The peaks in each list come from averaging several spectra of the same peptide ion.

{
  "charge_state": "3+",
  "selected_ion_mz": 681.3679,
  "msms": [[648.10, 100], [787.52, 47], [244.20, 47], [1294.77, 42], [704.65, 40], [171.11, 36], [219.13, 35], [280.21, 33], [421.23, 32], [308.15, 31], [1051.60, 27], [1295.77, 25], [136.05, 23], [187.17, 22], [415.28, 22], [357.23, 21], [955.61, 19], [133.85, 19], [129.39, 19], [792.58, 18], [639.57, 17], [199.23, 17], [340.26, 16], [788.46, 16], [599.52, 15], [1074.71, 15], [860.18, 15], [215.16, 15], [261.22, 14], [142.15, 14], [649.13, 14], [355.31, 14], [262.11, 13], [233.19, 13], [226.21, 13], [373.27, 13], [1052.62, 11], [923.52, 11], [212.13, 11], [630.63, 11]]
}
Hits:
  LTC(+57.02)FILPNQYGHLLQPK, strong
Mods: carbamidomethylation on C3 | Calculated mass: 2041.0819 Da | Order taken from the database: L1-T2, C3-I5, N8-Q9, G11-Q15, P16-K17
Annotated peaks:
y2: 244.20
y7: 792.58
y8: 955.61
y10++: 599.52
y11: 1294.77
y11++: 648.10
y12++: 704.65
b2: 215.16
y2-H2O: 226.21
y3-NH3: 355.31
b3-H2O: 357.23
a2: 187.17
immonium Y: 136.05
y11 iso1: 1295.77

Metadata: The sample originates from Zea mays. The method of fragmentation was HCD. Low-resolution MS/MS; allow 0.5 m/z on fragment masses.